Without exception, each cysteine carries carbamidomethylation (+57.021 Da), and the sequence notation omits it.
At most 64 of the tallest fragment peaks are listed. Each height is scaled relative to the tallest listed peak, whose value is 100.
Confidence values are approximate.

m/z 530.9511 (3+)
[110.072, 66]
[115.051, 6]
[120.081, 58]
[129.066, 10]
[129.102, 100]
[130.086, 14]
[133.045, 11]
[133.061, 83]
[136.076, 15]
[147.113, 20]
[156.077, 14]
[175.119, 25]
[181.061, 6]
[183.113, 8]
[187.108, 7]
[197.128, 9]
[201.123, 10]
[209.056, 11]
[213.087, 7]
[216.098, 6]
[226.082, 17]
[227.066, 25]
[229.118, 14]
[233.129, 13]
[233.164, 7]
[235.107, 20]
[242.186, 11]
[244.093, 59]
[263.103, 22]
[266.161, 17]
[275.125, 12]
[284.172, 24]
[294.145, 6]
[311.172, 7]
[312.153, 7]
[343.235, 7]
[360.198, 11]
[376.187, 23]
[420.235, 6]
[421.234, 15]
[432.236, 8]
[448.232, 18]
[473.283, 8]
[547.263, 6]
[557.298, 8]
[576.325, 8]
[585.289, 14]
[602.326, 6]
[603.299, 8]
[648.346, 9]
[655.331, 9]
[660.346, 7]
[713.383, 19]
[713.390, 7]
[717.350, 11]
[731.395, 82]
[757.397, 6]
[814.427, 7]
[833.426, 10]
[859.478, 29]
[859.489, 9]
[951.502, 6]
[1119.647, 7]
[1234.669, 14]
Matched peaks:
  110.072 immonium H
  120.081 immonium F
  129.102 y(1)-H2O
  130.086 y(1)-NH3
  147.113 y(1)
  216.098 a(2)
  226.082 b(2)-H2O
  227.066 b(2)-NH3
  244.093 b(2)
  266.161 y(2)-H2O
  284.172 y(2)
  311.172 int. PNV
  376.187 int. LDF
  421.234 y(3)
  448.232 int. PNVH
  585.289 int. PNVHH
  731.395 y(6)
  859.489 y(7)
  1119.647 y(9)
  1234.669 y(10)
Sequences that fit:
1) DQLDFLKPNVHHK | near certain, 99%
PTMs: none
Formula: C72H111N21O20
Precursor mass error: +0.0 ppm
Bonds covered: 8 of 12
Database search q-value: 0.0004
Order not fixed by the main ion series: D1-Q2, F5-L6, P8-V10

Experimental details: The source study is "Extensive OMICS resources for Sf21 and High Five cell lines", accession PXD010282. The study covers Spodoptera frugiperda and Trichoplusia ni. Recorded for this sample: strain: Sf21; material: cells; extract: tryptic peptides, high pH reversed-phase prefractionated; method: MaxQuant Andromeda peak list, HCD FTMS. Peptides were produced with trypsin as the protease. The software merged each recognised isotope cluster into one peak at charge 1.